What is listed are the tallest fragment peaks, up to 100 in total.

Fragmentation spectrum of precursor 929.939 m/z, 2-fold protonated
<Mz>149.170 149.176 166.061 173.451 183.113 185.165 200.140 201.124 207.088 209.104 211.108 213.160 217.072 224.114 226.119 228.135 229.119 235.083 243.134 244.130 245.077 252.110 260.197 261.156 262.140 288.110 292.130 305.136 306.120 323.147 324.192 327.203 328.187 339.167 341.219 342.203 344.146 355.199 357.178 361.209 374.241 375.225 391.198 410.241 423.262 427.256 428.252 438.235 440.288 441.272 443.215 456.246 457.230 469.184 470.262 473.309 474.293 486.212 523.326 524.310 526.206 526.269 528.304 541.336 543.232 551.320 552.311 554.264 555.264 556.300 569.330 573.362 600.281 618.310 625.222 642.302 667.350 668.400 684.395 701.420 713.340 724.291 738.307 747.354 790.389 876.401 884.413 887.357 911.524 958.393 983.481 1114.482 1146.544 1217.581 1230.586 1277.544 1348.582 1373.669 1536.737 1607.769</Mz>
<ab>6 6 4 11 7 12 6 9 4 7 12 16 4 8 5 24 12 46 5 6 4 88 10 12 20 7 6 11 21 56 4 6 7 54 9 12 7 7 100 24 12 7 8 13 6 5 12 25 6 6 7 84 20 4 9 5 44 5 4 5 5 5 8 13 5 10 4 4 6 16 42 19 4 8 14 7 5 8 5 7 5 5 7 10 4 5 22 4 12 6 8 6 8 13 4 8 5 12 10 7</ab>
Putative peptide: NHAYGVAYVHENEDIK
Match confidence: 99%
Next best: none
Mods: none
Cleavages seen: 12 of 15
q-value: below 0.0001
Protein match: Fusobacterium outer membrane protein family (HMPREF0397_1154, D5RD69)
Position in protein: 1698-1713
Neutral mass: 1857.863 Da
Residues whose order the peaks leave open: N1-H2, N12-E13, I15-K16
Peak assignments: 224.114: a2, 228.135: int GVA, 235.083: b2-NH3, 252.110: b2, 260.197: y2, 292.130: int AYG, 305.136: b3-H2O, 306.120: b3-NH3, 323.147: b3, 375.225: y3, 391.198: int AYGV, 469.184: b4-NH3, 486.212: b4, 526.206: b5-NH3, 543.232: b5, 618.310: y5, 642.302: b6, 713.340: b7, 747.354: y6, 876.401: b8, 884.413: y7, 983.481: y8, 1146.544: y9, 1217.581: y10, 1373.669: y12, 1536.737: y13, 1607.769: y14

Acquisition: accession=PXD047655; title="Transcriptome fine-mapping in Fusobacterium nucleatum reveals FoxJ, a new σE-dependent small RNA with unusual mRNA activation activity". Taxonomy: Fusobacterium nucleatum subsp. nucleatum ATCC 23726. Sample conditions: strain: ATCC 23726; material: cells; genome: NZ_CP028109.1. Proteolysis: trypsin. Mass spectrometer Orbitrap Fusion, fragmentation HCD.